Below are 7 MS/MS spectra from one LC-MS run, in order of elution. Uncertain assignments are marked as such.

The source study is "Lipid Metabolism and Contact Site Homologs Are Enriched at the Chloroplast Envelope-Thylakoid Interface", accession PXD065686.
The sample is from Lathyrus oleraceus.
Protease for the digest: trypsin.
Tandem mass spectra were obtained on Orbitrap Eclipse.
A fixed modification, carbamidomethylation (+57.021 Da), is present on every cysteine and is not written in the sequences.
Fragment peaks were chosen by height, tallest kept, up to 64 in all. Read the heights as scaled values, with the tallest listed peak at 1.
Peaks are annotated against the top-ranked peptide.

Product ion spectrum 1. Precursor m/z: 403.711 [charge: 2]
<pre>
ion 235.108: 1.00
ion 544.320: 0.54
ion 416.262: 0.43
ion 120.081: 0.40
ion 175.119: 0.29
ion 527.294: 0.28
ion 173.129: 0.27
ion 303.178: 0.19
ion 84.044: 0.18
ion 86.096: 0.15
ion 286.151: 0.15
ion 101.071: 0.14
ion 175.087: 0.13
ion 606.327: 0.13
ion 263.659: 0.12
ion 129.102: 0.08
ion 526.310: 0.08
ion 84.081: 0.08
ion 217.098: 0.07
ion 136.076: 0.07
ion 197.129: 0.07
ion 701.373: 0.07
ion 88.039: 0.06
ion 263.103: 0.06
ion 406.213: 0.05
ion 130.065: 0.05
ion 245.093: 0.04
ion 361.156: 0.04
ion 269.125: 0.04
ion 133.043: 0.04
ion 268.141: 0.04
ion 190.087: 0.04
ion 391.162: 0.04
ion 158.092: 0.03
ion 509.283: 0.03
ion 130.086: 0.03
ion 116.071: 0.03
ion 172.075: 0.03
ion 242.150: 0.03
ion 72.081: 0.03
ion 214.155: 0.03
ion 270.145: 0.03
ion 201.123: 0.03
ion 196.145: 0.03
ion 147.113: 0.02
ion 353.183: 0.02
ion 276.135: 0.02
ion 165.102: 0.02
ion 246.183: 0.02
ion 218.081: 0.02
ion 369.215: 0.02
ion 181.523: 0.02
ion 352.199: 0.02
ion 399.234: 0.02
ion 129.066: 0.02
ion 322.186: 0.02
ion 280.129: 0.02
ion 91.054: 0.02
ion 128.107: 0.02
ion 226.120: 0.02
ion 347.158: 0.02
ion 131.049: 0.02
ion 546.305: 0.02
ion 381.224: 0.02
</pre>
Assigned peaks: nothing assigned
Ranking: no reliable match

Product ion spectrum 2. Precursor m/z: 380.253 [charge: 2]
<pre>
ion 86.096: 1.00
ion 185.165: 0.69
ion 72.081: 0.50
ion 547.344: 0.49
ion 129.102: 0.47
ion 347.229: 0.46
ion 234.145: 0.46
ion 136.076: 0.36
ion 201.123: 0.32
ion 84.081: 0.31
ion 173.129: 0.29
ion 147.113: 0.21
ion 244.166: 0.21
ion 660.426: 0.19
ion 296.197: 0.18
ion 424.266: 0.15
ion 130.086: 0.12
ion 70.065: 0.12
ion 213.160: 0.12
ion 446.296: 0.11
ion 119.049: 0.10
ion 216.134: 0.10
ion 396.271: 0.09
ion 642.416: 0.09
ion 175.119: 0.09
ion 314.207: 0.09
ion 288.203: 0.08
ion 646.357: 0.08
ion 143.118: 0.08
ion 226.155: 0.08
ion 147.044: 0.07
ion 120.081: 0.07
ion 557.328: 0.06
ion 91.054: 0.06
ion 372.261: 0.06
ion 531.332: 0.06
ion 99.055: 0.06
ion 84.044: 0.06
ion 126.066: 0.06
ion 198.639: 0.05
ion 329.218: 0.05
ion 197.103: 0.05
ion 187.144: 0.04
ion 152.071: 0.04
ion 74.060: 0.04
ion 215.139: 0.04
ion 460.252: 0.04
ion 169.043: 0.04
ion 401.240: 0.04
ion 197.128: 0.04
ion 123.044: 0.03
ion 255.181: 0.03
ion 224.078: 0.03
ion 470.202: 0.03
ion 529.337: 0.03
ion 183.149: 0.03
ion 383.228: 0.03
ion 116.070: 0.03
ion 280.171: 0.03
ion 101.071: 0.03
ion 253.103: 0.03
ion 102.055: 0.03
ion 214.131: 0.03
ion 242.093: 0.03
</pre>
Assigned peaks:
147.11 → y1 +K
234.15 → y2 +S
347.23 → y3 +L
446.30 → y4 +V
547.34 → y5 +T
660.43 → y6 +L
213.16 → b2 +VL
314.21 → b3 +T
129.10 → y1-H2O
130.09 → y1-NH3
216.13 → y2-H2O
329.22 → y3-H2O
215.14 → y4-NH3 2+
529.34 → y5-H2O
642.42 → y6-H2O
296.20 → b3-H2O
185.17 → a2
173.13 → int(TV-CO)
201.12 → int(TV)
401.24 → int(TVLS)
72.08 → imm(V)
74.06 → imm(T)
84.08 → imm(K-NH3)
86.10 → imm(L/I)
Ranking:
1. VLTVLSK	0.50
2. VITVLSK	0.50

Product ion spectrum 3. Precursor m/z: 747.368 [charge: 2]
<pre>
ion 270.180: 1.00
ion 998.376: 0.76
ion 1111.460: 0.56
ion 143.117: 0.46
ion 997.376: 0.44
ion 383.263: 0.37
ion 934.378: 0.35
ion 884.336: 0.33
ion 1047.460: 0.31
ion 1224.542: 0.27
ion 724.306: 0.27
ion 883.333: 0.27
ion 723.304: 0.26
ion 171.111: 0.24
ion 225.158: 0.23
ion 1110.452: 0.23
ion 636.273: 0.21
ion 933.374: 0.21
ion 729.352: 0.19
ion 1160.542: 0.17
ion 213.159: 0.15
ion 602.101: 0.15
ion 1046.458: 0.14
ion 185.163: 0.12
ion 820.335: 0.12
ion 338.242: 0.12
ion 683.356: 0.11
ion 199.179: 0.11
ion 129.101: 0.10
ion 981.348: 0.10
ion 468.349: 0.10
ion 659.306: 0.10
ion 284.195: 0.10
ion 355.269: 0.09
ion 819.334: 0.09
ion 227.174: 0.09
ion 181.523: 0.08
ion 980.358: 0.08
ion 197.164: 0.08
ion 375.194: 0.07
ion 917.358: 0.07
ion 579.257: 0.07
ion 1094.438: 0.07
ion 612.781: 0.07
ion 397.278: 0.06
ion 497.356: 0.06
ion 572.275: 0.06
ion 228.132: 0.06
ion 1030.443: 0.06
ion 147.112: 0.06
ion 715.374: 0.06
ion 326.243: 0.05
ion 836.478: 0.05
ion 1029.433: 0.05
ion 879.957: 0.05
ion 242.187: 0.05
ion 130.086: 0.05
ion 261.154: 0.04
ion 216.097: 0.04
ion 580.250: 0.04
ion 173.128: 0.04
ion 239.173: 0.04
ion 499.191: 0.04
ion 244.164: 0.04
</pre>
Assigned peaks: nothing assigned
Ranking: no reliable match

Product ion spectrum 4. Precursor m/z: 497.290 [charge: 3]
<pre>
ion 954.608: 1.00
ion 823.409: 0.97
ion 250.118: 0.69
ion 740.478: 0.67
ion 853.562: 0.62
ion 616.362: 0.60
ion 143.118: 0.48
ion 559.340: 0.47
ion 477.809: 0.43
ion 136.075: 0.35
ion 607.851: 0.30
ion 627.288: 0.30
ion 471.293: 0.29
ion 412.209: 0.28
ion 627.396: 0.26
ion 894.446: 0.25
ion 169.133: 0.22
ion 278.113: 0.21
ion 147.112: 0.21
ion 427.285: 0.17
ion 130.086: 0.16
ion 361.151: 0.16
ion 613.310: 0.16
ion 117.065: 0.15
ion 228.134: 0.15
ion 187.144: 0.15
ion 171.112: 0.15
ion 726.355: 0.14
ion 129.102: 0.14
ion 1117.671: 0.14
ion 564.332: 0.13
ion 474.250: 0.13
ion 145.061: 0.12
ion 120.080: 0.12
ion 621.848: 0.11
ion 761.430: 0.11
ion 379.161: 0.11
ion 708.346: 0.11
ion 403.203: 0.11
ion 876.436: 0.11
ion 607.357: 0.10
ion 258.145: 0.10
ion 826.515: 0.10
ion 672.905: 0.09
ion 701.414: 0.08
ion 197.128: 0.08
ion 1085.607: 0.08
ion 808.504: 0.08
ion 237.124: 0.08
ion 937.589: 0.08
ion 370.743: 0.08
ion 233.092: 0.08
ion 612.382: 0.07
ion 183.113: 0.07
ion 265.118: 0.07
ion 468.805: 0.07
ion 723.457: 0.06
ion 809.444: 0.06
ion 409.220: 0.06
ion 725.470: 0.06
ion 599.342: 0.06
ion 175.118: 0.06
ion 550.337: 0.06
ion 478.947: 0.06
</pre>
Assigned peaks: nothing assigned
Ranking: no reliable match
Some peaks fit a peptide that may have been co-isolated: SGINYTIIRPGGLK, 3+, precursor 496.96. Ions: b2 145.06, y1 147.11, b3 258.15, y5 471.29, y6 627.40, y7 740.48, y8 853.56, y9 954.61, y10 1117.67

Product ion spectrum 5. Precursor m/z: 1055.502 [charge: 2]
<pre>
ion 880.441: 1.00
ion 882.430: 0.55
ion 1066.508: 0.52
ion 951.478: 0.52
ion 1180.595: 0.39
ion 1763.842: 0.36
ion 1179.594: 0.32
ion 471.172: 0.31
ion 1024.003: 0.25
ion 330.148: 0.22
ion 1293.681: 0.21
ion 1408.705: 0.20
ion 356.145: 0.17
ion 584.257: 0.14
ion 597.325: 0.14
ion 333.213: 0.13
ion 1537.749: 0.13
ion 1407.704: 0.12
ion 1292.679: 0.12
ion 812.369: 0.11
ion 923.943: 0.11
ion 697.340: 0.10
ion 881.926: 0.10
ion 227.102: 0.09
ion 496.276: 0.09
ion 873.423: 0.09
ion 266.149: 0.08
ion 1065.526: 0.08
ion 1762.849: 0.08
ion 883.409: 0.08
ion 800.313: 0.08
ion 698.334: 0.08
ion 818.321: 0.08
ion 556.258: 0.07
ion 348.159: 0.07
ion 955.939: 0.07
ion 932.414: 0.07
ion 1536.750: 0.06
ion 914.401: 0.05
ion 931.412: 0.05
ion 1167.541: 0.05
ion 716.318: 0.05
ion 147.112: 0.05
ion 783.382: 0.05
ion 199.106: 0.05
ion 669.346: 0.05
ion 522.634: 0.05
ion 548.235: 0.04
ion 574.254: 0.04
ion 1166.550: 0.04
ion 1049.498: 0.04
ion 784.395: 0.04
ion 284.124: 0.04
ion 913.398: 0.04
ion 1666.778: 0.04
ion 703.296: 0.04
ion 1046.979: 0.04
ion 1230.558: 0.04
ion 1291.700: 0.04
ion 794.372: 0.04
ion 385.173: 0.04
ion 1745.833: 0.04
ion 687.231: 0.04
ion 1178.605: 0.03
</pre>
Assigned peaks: nothing assigned
Ranking: no reliable match
Some peaks fit a peptide that may have been co-isolated: ISM[Oxidation]PEEDLLNAPGETYSVK, 2+, precursor 1055.01. Ions: y1 147.11, y3 333.21, b3 348.16, y4 496.28, b5 574.25, y5 597.33, b6 703.30, b7 818.32, y8 880.44, b8 931.41, y9 951.48, y10 1065.53, y11 1178.61

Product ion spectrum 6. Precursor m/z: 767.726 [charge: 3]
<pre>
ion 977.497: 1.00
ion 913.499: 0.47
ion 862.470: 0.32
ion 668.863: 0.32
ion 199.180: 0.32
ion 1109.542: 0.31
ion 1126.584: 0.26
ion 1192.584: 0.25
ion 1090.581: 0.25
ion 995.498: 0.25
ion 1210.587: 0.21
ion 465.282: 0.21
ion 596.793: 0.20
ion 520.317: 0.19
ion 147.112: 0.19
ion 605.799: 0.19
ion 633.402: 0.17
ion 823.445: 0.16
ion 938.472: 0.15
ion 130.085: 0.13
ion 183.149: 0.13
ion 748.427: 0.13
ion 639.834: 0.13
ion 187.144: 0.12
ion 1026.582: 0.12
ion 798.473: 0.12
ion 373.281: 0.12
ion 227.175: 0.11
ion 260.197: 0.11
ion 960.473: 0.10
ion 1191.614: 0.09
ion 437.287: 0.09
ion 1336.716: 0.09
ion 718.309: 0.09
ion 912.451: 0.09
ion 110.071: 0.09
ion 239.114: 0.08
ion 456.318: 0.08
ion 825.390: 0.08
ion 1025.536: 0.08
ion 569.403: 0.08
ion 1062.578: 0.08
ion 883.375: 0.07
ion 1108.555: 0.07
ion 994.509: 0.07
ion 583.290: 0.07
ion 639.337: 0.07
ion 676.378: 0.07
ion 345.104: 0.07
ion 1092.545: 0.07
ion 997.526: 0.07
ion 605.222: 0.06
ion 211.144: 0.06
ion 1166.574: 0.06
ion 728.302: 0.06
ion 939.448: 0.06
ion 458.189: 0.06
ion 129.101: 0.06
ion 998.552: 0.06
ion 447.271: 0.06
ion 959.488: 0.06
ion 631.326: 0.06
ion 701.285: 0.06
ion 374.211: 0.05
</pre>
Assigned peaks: nothing assigned
Ranking: unidentified
Some peaks fit a peptide that may have been co-isolated: IITHPNFNGNTLDNDIM[Oxidation]LIK, 3+, precursor 767.06. Ions: y1 147.11, b2 227.18, y2 260.20, y3 373.28, b4 465.28, y4 520.32, y5 633.40, b6 676.38, y6 748.43, b7 823.45, y7 862.47, y8 977.50, b9 994.51, y9 1090.58, b10 1108.56

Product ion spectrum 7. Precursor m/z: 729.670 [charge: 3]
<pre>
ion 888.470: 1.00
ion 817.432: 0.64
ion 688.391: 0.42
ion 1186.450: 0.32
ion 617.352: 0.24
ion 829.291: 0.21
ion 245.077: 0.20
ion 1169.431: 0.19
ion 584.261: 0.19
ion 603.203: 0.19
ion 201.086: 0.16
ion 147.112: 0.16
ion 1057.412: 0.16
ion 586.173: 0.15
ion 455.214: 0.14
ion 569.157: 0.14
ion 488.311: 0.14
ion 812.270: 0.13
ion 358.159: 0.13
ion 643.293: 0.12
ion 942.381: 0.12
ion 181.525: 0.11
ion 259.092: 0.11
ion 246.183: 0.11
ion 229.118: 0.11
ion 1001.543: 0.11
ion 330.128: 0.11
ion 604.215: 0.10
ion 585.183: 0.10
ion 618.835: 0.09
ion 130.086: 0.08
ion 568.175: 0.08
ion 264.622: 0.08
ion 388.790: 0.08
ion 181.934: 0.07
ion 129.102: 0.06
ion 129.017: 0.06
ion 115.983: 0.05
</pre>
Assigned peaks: nothing assigned
Ranking: no peptide assigned